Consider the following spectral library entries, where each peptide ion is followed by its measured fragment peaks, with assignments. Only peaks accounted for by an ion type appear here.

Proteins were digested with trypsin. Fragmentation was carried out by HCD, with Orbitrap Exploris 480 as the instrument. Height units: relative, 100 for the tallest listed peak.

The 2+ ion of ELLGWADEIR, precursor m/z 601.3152
159.09 22 immonium W
175.12 24 y(1)
215.14 70 a(2)
243.13 33 b(2)
284.20 15 int(LLG)
288.20 28 y(2)
417.25 14 y(3)
532.27 15 y(4)
603.31 60 y(5)
789.39 29 y(6)
846.41 100 y(7)
959.49 41 y(8)
Posterior probability: 0.99

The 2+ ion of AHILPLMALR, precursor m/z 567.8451
110.07 9 immonium H
175.12 10 y(1)
181.11 17 a(2)
209.10 100 b(2)
211.14 3 int(LP)
217.14 9 int(LM-28)
223.16 5 int(HI-28)
245.13 4 int(LM)
251.15 4 int(HI)
271.18 2 y(2)-17
304.18 2 b(3)-18
322.19 53 b(3)
342.18 3 int(PLM)
364.23 2 int(HIL)
413.22 4 int(PLMA)
435.27 4 b(4)
526.31 3 int(PLMAL)
532.33 5 b(5)
603.36 2 y(5)
683.39 5 y(6)-17
700.42 77 y(6)
796.48 3 y(7)-17
813.50 58 y(7)
926.58 59 y(8)
Posterior probability: 0.99